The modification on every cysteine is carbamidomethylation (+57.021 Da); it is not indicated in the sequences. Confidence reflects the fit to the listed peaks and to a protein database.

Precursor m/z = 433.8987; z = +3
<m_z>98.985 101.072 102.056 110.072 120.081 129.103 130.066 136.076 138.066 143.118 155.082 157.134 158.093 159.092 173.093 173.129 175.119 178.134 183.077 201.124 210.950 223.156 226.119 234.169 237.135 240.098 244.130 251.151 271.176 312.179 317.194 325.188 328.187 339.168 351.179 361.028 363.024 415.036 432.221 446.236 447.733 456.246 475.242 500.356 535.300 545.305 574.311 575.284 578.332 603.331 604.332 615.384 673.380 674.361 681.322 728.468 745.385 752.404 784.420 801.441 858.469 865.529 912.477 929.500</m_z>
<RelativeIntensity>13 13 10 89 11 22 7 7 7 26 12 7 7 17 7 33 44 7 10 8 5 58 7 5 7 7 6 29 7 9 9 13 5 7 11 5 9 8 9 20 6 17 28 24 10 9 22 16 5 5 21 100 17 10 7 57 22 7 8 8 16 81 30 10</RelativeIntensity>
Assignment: EAGIQQVVYHR
ID confidence: very strong
Modifications: none | Chemical formula: C57H90N18O17 | Monoisotopic mass: 1298.6731 Da | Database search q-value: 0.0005 | Order not fixed by the main ion series: E1-I4
Marked peaks: Imm-H (110.072) | y1 (175.119) | y7-17 (912.477) | y3 (475.242) | y4 (574.311) | y5 (673.380) | Imm-Q (101.072) | y7 (929.500) | a1 (102.056) | b2-18 (183.077) | y2 (312.179) | y6 (801.441) | y6-17 (784.420) | b3-18 (240.098) | y1-17 (158.093) | Imm-Y (136.076) | a2 (173.093)

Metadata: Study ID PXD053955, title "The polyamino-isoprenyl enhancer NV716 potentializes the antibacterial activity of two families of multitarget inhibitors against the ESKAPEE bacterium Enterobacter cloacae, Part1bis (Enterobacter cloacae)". Sample source (organism): Enterobacter cloacae. Conditions of this sample: strain: ATCC 23355; material: cell lysate; extract: streptavidin enrichment of click-labelled proteins. The proteins had been digested by trypsin. Instrument of acquisition: Q Exactive Plus. Where isotope peaks gave a fragment's charge, it was converted to its singly charged m/z.